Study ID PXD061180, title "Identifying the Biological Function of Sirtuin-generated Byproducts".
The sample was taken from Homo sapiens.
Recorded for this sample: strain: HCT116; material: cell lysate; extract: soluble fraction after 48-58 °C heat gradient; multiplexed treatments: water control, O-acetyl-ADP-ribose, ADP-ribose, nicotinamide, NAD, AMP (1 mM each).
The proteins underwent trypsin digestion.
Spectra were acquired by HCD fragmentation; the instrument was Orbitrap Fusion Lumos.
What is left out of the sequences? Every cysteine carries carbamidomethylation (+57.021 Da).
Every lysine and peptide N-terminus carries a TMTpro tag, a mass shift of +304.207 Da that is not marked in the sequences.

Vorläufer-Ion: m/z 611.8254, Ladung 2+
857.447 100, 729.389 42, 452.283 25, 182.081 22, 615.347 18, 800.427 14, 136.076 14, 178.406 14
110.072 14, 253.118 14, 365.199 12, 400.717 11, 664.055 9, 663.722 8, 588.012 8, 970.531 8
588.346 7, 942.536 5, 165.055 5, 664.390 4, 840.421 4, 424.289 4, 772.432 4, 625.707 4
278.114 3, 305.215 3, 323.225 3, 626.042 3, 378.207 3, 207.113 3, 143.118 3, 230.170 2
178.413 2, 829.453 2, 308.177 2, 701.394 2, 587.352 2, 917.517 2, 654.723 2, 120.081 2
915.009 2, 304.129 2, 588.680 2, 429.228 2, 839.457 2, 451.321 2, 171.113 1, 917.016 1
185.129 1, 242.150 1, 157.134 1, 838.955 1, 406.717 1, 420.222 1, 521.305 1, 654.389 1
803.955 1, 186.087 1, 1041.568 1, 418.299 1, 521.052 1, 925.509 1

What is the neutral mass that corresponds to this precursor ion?
1221.636 Da, where the mass equals 2 times (m/z − 1.00728).

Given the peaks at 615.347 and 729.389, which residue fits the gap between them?
The step is 114.042; asparagine (N) has residue mass 114.043 and matches it.

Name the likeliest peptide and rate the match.
FYNAGLAY
Est. probability: 99%
Not ruled out: n/a

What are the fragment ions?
[(182.081, "y1"), (253.118, "y2"), (452.283, "b1"), (615.347, "b2"), (729.389, "b3"), (800.427, "b4"), (857.447, "b5"), (970.531, "b6"), (1041.568, "b7"), (840.421, "b5-NH3"), (424.289, "a1"), (587.352, "a2"), (701.394, "a3"), (772.432, "a4"), (829.453, "a5"), (942.536, "a6"), (143.118, "int. GL-CO"), (157.134, "int. LA-CO"), (171.113, "int. GL"), (185.129, "int. LA"), (186.087, "int. NA"), (242.150, "int. AGL"), (278.114, "int. YN"), (120.081, "imm F"), (136.076, "imm Y"), (305.215, "tag ion")]

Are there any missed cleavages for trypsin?
Missed sites: 0.